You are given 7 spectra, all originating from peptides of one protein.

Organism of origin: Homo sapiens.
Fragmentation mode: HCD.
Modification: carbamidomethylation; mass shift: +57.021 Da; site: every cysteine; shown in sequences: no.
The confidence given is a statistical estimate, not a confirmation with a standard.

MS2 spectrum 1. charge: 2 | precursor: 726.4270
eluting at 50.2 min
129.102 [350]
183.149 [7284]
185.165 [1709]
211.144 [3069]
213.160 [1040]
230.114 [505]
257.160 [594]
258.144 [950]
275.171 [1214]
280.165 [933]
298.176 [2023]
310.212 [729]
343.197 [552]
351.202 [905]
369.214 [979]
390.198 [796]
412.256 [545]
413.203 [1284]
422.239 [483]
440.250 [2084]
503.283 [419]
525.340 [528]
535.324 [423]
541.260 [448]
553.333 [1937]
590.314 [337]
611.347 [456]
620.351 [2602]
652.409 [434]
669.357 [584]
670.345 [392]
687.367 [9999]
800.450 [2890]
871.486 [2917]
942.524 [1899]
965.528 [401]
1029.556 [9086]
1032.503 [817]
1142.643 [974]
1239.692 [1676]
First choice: VLPISAALPSLDQK
How sure: 99%
Not ruled out: nothing close
Fragment ions:
129.102 [350] = y1-H2O
183.149 [7284] = int. LP-CO
185.165 [1709] = a2
211.144 [3069] = int. LP
213.160 [1040] = b2
230.114 [505] = int. SAA
257.160 [594] = y2-H2O
258.144 [950] = y2-NH3
275.171 [1214] = y2
280.165 [933] = int. PIS-H2O
298.176 [2023] = int. PIS
310.212 [729] = b3
343.197 [552] = int. ISAA
351.202 [905] = unknown
369.214 [979] = int. PISA
390.198 [796] = y3
412.256 [545] = unknown
413.203 [1284] = int. PSLD
422.239 [483] = unknown
440.250 [2084] = int. PISAA
503.283 [419] = y4
525.340 [528] = unknown
535.324 [423] = unknown
541.260 [448] = int. PSLDQ
553.333 [1937] = int. PISAAL
590.314 [337] = y5
611.347 [456] = y12-H2O++
620.351 [2602] = y12++
652.409 [434] = unknown
669.357 [584] = y6-H2O
670.345 [392] = y6-NH3
687.367 [9999] = y6
800.450 [2890] = y7
871.486 [2917] = y8
942.524 [1899] = y9
965.528 [401] = unknown
1029.556 [9086] = y10
1032.503 [817] = unknown
1142.643 [974] = y11
1239.692 [1676] = y12

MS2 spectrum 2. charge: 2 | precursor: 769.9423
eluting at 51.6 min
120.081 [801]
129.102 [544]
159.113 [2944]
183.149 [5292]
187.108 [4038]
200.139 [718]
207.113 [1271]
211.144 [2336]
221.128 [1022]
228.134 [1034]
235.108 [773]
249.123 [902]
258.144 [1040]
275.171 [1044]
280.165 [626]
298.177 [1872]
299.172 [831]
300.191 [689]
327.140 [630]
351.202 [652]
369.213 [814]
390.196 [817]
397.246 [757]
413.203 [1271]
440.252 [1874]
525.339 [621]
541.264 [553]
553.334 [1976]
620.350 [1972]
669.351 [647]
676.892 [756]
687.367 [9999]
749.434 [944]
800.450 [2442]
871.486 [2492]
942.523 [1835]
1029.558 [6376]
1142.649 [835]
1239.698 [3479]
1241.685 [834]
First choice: SVLPISAALPSLDQK
How sure: 99%
Not ruled out: nothing close
Fragment ions:
120.081 [801] = unknown
129.102 [544] = y1-H2O
159.113 [2944] = a2
183.149 [5292] = int. LP-CO
187.108 [4038] = b2
200.139 [718] = unknown
207.113 [1271] = unknown
211.144 [2336] = int. LP
221.128 [1022] = unknown
228.134 [1034] = unknown
235.108 [773] = unknown
249.123 [902] = unknown
258.144 [1040] = y2-NH3
275.171 [1044] = y2
280.165 [626] = int. PIS-H2O
298.177 [1872] = int. PIS
299.172 [831] = unknown
300.191 [689] = b3
327.140 [630] = unknown
351.202 [652] = unknown
369.213 [814] = int. PISA
390.196 [817] = y3
397.246 [757] = b4
413.203 [1271] = int. PSLD
440.252 [1874] = int. PISAA
525.339 [621] = unknown
541.264 [553] = int. PSLDQ
553.334 [1976] = int. PISAAL
620.350 [1972] = y12++
669.351 [647] = y6-H2O
676.892 [756] = y13++
687.367 [9999] = y6
749.434 [944] = unknown
800.450 [2442] = y7
871.486 [2492] = y8
942.523 [1835] = y9
1029.558 [6376] = y10
1142.649 [835] = y11
1239.698 [3479] = y12
1241.685 [834] = unknown

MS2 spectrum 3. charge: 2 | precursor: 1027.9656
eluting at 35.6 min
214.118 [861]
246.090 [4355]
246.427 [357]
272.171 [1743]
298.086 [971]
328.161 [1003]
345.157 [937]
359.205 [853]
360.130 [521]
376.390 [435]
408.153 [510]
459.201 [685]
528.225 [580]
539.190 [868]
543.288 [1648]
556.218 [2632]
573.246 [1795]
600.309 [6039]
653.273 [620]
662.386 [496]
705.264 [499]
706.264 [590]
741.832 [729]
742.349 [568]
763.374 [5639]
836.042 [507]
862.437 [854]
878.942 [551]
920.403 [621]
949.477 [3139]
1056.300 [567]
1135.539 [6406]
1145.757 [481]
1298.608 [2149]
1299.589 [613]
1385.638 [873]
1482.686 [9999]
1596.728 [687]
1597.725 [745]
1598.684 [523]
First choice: MNVNNPSYGESVYGPSSPR
How sure: 99%
Not ruled out: nothing close
Fragment ions:
214.118 [861] = int. NV
246.090 [4355] = b2
246.427 [357] = unknown
272.171 [1743] = y2
298.086 [971] = unknown
328.161 [1003] = int. NVN
345.157 [937] = b3
359.205 [853] = y3
360.130 [521] = unknown
376.390 [435] = unknown
408.153 [510] = unknown
459.201 [685] = b4
528.225 [580] = unknown
539.190 [868] = unknown
543.288 [1648] = y5
556.218 [2632] = b5-NH3
573.246 [1795] = b5
600.309 [6039] = y6
653.273 [620] = b6-NH3
662.386 [496] = unknown
705.264 [499] = unknown
706.264 [590] = unknown
741.832 [729] = unknown
742.349 [568] = unknown
763.374 [5639] = y7
836.042 [507] = unknown
862.437 [854] = y8
878.942 [551] = unknown
920.403 [621] = b8
949.477 [3139] = y9
1056.300 [567] = unknown
1135.539 [6406] = y11
1145.757 [481] = unknown
1298.608 [2149] = y12
1299.589 [613] = unknown
1385.638 [873] = y13
1482.686 [9999] = y14
1596.728 [687] = y15
1597.725 [745] = y15 isotope
1598.684 [523] = unknown

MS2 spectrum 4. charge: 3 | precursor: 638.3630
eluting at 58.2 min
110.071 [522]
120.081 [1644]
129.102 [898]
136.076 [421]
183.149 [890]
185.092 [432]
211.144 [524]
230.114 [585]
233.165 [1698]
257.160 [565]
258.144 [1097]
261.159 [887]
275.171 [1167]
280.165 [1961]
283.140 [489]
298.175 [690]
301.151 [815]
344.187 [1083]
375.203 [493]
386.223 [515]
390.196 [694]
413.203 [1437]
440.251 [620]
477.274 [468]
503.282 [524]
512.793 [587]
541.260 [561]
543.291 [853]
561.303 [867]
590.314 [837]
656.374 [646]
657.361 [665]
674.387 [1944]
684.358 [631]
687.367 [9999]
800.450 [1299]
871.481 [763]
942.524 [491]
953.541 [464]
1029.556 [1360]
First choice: FINSVLPISAALPSLDQK
How sure: 99%
Not ruled out: nothing close
Fragment ions:
110.071 [522] = unknown
120.081 [1644] = imm. F
129.102 [898] = y1-H2O
136.076 [421] = unknown
183.149 [890] = int. LP-CO
185.092 [432] = int. PS
211.144 [524] = int. LP
230.114 [585] = int. SAA
233.165 [1698] = a2
257.160 [565] = y2-H2O
258.144 [1097] = y2-NH3
261.159 [887] = b2
275.171 [1167] = y2
280.165 [1961] = int. PIS-H2O
283.140 [489] = int. NSV-H2O
298.175 [690] = int. PIS
301.151 [815] = int. NSV
344.187 [1083] = y6++
375.203 [493] = b3
386.223 [515] = unknown
390.196 [694] = y3
413.203 [1437] = int. PSLD
440.251 [620] = int. PISAA
477.274 [468] = unknown
503.282 [524] = y4
512.793 [587] = unknown
541.260 [561] = int. PSLDQ
543.291 [853] = b5-H2O
561.303 [867] = b5
590.314 [837] = y5
656.374 [646] = b6-H2O
657.361 [665] = b6-NH3
674.387 [1944] = b6
684.358 [631] = unknown
687.367 [9999] = y6
800.450 [1299] = y7
871.481 [763] = y8
942.524 [491] = y9
953.541 [464] = b9-H2O
1029.556 [1360] = y10

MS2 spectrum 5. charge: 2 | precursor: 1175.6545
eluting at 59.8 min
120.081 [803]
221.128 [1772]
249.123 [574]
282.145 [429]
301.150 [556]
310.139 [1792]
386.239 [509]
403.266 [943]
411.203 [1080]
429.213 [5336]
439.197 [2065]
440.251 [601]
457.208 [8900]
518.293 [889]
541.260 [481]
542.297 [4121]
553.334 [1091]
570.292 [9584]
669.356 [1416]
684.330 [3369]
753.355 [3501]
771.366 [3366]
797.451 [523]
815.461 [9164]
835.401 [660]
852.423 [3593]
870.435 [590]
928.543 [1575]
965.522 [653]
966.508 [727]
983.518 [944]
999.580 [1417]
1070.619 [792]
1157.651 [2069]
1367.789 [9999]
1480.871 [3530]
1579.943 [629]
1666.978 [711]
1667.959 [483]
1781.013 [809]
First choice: [Gln->pyro-Glu]-QPTFINSVLPISAALPSLDQKK
How sure: 99%
Not ruled out: nothing close
Fragment ions:
120.081 [803] = imm. F
221.128 [1772] = int. TF-CO
249.123 [574] = int. TF
282.145 [429] = a3
301.150 [556] = int. NSV
310.139 [1792] = b3
386.239 [509] = y3-NH3
403.266 [943] = y3
411.203 [1080] = unknown
429.213 [5336] = a4
439.197 [2065] = b4-H2O
440.251 [601] = int. PISAA
457.208 [8900] = b4
518.293 [889] = y4
541.260 [481] = int. PSLDQ
542.297 [4121] = a5
553.334 [1091] = int. PISAAL
570.292 [9584] = b5
669.356 [1416] = int. PSLDQK
684.330 [3369] = b6
753.355 [3501] = b7-H2O
771.366 [3366] = b7
797.451 [523] = y7-H2O
815.461 [9164] = y7
835.401 [660] = unknown
852.423 [3593] = b8-H2O
870.435 [590] = b8
928.543 [1575] = y8
965.522 [653] = unknown
966.508 [727] = unknown
983.518 [944] = b9
999.580 [1417] = y9
1070.619 [792] = y10
1157.651 [2069] = y11
1367.789 [9999] = y13
1480.871 [3530] = y14
1579.943 [629] = y15
1666.978 [711] = y16
1667.959 [483] = unknown
1781.013 [809] = y17

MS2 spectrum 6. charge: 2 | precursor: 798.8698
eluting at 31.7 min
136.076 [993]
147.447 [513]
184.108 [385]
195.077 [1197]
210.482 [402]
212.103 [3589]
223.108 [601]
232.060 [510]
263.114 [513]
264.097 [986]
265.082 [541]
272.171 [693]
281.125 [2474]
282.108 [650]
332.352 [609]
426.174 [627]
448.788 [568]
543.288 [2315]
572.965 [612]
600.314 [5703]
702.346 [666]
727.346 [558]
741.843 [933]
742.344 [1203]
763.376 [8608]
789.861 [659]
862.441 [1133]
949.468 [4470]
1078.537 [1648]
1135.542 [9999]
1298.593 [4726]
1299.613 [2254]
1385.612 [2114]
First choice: NPSYGESVYGPSSPR
How sure: 99%
Not ruled out: nothing close
Fragment ions:
136.076 [993] = imm. Y
147.447 [513] = unknown
184.108 [385] = a2
195.077 [1197] = b2-NH3
210.482 [402] = unknown
212.103 [3589] = b2
223.108 [601] = unknown
232.060 [510] = unknown
263.114 [513] = unknown
264.097 [986] = unknown
265.082 [541] = unknown
272.171 [693] = y2
281.125 [2474] = b3-H2O
282.108 [650] = b3-NH3
332.352 [609] = unknown
426.174 [627] = unknown
448.788 [568] = unknown
543.288 [2315] = y5
572.965 [612] = unknown
600.314 [5703] = y6
702.346 [666] = unknown
727.346 [558] = unknown
741.843 [933] = y14++
742.344 [1203] = y14++ isotope
763.376 [8608] = y7
789.861 [659] = precursor-H2O++
862.441 [1133] = y8
949.468 [4470] = y9
1078.537 [1648] = y10
1135.542 [9999] = y11
1298.593 [4726] = y12
1299.613 [2254] = unknown
1385.612 [2114] = y13

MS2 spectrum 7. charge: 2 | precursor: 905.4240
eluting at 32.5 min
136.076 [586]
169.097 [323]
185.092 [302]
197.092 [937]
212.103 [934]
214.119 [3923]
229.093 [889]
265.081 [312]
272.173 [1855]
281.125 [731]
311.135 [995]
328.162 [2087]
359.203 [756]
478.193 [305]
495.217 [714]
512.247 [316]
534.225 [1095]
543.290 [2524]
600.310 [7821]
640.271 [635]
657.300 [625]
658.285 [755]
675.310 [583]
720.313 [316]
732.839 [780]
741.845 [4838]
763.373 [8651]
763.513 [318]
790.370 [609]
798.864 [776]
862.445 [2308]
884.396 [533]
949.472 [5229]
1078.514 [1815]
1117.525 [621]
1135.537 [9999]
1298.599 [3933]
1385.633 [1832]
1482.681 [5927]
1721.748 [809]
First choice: VNNPSYGESVYGPSSPR
How sure: 99%
Not ruled out: nothing close
Fragment ions:
136.076 [586] = imm. Y
169.097 [323] = unknown
185.092 [302] = int. PS
197.092 [937] = b2-NH3
212.103 [934] = int. NP
214.119 [3923] = b2
229.093 [889] = int. NN
265.081 [312] = unknown
272.173 [1855] = y2
281.125 [731] = unknown
311.135 [995] = b3-NH3
328.162 [2087] = b3
359.203 [756] = y3
478.193 [305] = unknown
495.217 [714] = b5-NH3
512.247 [316] = b5
534.225 [1095] = unknown
543.290 [2524] = y5
600.310 [7821] = y6
640.271 [635] = unknown
657.300 [625] = b6-H2O
658.285 [755] = b6-NH3
675.310 [583] = b6
720.313 [316] = unknown
732.839 [780] = y14-H2O++
741.845 [4838] = y14++
763.373 [8651] = y7
763.513 [318] = unknown
790.370 [609] = unknown
798.864 [776] = y15++
862.445 [2308] = y8
884.396 [533] = unknown
949.472 [5229] = y9
1078.514 [1815] = y10
1117.525 [621] = y11-H2O
1135.537 [9999] = y11
1298.599 [3933] = y12
1385.633 [1832] = y13
1482.681 [5927] = y14
1721.748 [809] = unknown

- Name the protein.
  Acetylcholinesterase collagenic tail peptide (COLQ, Q9Y215).

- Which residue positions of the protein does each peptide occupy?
  QPTFINSVLPISAALPSLDQKK (23-44), FINSVLPISAALPSLDQK (26-43), SVLPISAALPSLDQK (29-43), VLPISAALPSLDQK (30-43), MNVNNPSYGESVYGPSSPR (297-315), VNNPSYGESVYGPSSPR (299-315), NPSYGESVYGPSSPR (301-315).

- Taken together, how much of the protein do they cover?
  Of the 455 residues in the protein, the peptides cover 41, or 9%.